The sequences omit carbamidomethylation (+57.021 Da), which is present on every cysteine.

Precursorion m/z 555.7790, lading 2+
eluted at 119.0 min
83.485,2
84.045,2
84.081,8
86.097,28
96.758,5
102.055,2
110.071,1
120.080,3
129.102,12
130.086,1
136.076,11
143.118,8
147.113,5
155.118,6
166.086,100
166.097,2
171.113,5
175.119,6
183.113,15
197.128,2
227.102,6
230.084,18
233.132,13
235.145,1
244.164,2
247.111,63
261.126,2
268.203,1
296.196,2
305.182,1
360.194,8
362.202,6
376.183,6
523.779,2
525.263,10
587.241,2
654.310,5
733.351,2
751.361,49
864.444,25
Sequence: VM[+15.9949]LPEYGGTK
Probability: 99%
Mods: oxidation on M2
Formula: C49H79N11O16S
Theoretical neutral mass: 1109.5427 Da
Error: +0.7 ppm
Share of listed intensity explained: 63%
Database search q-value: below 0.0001
From protein: 10 kDa heat shock protein, mitochondrial (TRIADDRAFT_37293, B3RR12)
Order taken from the database: V1-M2, G8-T9
Peak assignments: 147.113 -> y1; 305.182 -> y3; 362.202 -> y4; 525.263 -> y5; 654.310 -> y6; 751.361 -> y7; 376.183 -> y7++; 864.444 -> y8; 247.111 -> b2; 360.194 -> b3; 129.102 -> y1-H2O; 130.086 -> y1-NH3; 733.351 -> y7-H2O; 183.113 -> b2-CH4SO; 296.196 -> b3-CH4SO; 523.779 -> precursor-CH4SO++; 227.102 -> int PE; 233.132 -> int M[+15.9949]L-CO; 261.126 -> int M[+15.9949]L; 84.045 -> Imm-E-H2O; 84.081 -> Imm-K-NH3; 86.097 -> Imm-L/I; 102.055 -> Imm-E; 136.076 -> Imm-Y

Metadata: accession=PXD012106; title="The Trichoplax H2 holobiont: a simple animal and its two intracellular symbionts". Source organism: Trichoplax sp. H2. Conditions of this sample: material: whole animals. Cleaved with trypsin. Acquisition: HCD on Q Exactive.